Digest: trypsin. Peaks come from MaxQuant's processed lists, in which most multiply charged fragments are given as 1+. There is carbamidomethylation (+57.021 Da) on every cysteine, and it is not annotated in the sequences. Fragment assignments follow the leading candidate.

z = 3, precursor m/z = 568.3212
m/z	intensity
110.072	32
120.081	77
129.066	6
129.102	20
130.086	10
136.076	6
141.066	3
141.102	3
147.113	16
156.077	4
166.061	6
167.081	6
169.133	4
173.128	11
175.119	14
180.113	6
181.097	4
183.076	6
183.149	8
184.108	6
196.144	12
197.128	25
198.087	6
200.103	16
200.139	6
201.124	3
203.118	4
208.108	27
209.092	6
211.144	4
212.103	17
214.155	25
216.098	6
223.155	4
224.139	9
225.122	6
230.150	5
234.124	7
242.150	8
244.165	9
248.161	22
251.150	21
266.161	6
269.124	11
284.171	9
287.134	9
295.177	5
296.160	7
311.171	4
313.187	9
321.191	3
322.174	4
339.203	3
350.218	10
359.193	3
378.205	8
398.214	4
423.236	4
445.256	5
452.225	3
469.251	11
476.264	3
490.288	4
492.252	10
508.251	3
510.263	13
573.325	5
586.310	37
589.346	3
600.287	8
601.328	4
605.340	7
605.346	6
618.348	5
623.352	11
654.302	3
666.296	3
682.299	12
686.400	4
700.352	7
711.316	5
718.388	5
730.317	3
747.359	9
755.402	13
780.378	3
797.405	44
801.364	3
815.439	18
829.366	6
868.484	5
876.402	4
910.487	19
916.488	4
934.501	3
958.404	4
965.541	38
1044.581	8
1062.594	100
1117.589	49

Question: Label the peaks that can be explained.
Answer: Imm-H (110.07), y1-H2O+ (129.10), y1-NH3+ (130.09), y1+ (147.11), a2+ (214.16), b2-H2O+ (224.14), b2-NH3+ (225.12), y2-H2O+ (230.15), b2+ (242.15), y2+ (248.16), int(AQS-H2O) (269.12), int(AQS) (287.13), b3-H2O+ (295.18), b3-NH3+ (296.16), b3+ (313.19), y3-H2O+ (359.19), y6++ (378.21), b4-H2O+ (423.24), int(PPLH) (445.26), int(PLHQ) (476.26), y4+ (490.29), int(HQLE) (508.25), b5-H2O+ (510.26), int(PLHQL) (589.35), y5+ (618.35), b6-H2O+ (623.35), int(PPLHQL) (686.40), int(PLHQLE) (718.39), y6+ (755.40), y7+ (868.48), y8+ (965.54), y9-H2O+ (1044.58), y9+ (1062.59)

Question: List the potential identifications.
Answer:
  QLAQSLPPLHQLETK (almost certain)

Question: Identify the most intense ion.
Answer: The peak at m/z 1062.594 is assigned to y9+, which represents the last 9 residues (PPLHQLETK), charge 1+.

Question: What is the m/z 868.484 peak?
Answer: m/z 868.484: y7+, the last 7 residues (LHQLETK), charge 1+.